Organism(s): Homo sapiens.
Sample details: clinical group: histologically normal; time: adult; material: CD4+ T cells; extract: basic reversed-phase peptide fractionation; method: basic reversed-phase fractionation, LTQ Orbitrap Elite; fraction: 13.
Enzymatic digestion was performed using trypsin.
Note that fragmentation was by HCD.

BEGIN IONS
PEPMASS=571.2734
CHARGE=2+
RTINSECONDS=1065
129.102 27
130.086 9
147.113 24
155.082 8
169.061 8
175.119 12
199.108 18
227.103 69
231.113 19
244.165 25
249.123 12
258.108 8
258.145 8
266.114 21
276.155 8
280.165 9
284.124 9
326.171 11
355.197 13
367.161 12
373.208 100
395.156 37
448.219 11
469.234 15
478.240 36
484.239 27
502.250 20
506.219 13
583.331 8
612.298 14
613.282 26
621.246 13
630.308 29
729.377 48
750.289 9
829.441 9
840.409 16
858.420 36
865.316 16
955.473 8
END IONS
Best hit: EGPEVQEPEK - 0.99
Elemental formula: C48H76N12O20
Monoisotopic mass: 1140.5299 Da
Matched intensity: 80%
Taxon: Homo sapiens
Peaks accounted for: y1 (147.113), y2 (276.155), y3 (373.208), y4 (502.250), y5 (630.308), y6 (729.377), y7 (858.420), y8 (955.473), y8++ (478.240), b3 (284.124), y1-H2O (129.102), y1-NH3 (130.086), y2-H2O (258.145), y3-H2O (355.197), y4-H2O (484.239), y5-H2O (612.298), y5-NH3 (613.282), y7-H2O (840.409), y8-H2O++ (469.234), b2-H2O (169.061), b3-H2O (266.114), b4-H2O (395.156), GP internal (155.082), PE-CO internal (199.108), PE internal (227.103), QE internal (258.108), PEV internal (326.171)